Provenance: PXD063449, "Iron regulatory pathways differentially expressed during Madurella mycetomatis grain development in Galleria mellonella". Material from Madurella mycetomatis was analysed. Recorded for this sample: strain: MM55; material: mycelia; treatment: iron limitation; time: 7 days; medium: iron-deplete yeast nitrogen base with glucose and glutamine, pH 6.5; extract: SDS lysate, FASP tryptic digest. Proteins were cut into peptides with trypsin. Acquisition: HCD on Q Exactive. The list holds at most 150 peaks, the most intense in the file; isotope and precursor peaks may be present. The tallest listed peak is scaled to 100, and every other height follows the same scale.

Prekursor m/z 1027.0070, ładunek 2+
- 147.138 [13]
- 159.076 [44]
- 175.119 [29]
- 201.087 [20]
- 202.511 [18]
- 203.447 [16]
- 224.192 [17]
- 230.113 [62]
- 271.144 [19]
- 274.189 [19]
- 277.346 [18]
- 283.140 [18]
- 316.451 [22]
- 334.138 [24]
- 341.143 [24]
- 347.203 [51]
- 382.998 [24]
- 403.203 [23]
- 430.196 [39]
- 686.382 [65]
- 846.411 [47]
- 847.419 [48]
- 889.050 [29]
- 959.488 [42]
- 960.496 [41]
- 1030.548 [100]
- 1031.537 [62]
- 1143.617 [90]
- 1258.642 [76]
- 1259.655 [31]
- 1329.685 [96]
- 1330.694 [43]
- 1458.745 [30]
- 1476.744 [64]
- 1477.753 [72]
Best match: SAAAEFFADIALC[+57.0215]PLEATR
Confidence: very high
Alternatives: n/a
PTMs: carbamidomethylation on C13; Molecular formula: C91H141N23O29S; Theoretical neutral mass: 2051.9986 Da; Precursor error: +0.4 ppm; Explained intensity: 72%; Bonds covered: 12 of 18; From protein: Mitochondrial phosphate carrier protein (MMYC01_208974, A0A175VVD3); Location: 133-151; Precursor neutral mass: 2051.999 Da; Residues whose order the peaks leave open: S1-A2, A4-E5, I10-A11, P14-E16, A17-T18
Peaks accounted for: [(159.076, "b2"), (175.119, "y1"), (201.087, "AE internal"), (230.113, "b3"), (283.140, "b4-H2O"), (334.138, "FAD internal"), (347.203, "y3"), (430.196, "b5"), (686.382, "y6"), (846.411, "y7"), (847.419, "y7 iso1"), (959.488, "y8"), (960.496, "y8 iso1"), (1143.617, "y10"), (1258.642, "y11"), (1259.655, "y11 iso1"), (1329.685, "y12"), (1330.694, "y12 iso1"), (1458.745, "y13-H2O"), (1476.744, "y13"), (1477.753, "y13 iso1")]